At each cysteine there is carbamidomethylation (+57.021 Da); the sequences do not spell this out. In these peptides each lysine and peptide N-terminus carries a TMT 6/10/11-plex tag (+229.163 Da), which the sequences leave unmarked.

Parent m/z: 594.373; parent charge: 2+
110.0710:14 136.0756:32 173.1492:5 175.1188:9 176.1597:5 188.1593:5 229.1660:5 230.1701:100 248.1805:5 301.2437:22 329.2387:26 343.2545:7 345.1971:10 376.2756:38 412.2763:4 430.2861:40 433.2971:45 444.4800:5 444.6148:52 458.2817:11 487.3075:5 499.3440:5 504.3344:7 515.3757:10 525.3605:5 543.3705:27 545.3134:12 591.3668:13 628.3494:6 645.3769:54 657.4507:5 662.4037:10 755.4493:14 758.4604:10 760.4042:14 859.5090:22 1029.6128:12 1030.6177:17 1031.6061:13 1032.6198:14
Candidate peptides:
  VTLPDGK: 98%
Elemental formula: C48[13C]8H96N10[15N]2O15
Monoisotopic mass: 1186.7327 Da
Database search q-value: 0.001
Organism: Rattus norvegicus
Measured neutral mass: 1186.731 Da
Order taken from the database: P4-D5
Ions assigned:
230.1701  cleaved tag
645.3769  y4
433.2971  y2
430.2861  b2
376.2756  y1
543.3705  b3
329.2387  b1
859.5090  y6
301.2437  a1
755.4493  b5
758.4604  y5
515.3757  a3
628.3494  y4-NH3
525.3605  b3-H2O
412.2763  b2-H2O

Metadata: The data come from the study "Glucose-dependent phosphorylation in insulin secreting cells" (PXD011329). Taxonomy: Rattus norvegicus. The sample: strain: INS-1E; material: cell lysate; medium: Krebs-Ringer bicarbonate HEPES buffer; multiplexed conditions: high glucose 16.7 mM and low glucose 2.5 mM at 5, 30 and 60 min. Peptides were generated by digestion with trypsin. The data come from LTQ Orbitrap Elite.